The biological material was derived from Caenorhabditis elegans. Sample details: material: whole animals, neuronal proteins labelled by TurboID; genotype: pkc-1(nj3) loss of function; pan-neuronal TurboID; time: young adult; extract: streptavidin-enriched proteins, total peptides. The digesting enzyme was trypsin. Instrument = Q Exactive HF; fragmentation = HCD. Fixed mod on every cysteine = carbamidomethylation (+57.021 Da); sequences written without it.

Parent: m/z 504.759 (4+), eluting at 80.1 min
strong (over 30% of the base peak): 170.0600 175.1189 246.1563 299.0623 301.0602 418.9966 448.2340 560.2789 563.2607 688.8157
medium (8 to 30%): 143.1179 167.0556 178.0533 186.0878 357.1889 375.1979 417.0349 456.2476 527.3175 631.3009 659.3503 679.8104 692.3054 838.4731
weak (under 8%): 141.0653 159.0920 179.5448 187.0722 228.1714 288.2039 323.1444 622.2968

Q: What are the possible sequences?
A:
1. VKDALIDARPSSAEDCIR (near certain)

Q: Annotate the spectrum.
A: 563.2607 y4+ | 688.8157 y12++ | 175.1189 y1+ | 448.2340 y3+ | 631.3009 y11++ | 527.3175 b5+ | 692.3054 y5+ | 679.8104 y12-H2O++ | 622.2968 y11-H2O++ | 288.2039 y2+ | 228.1714 b2+

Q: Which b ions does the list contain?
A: b2 and b5.

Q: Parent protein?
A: E1 ubiquitin-activating enzyme (uba-1, Q27481), residues 741 to 758.

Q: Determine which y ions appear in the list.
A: y1, y2, y3, y4, y5, y11 and y12.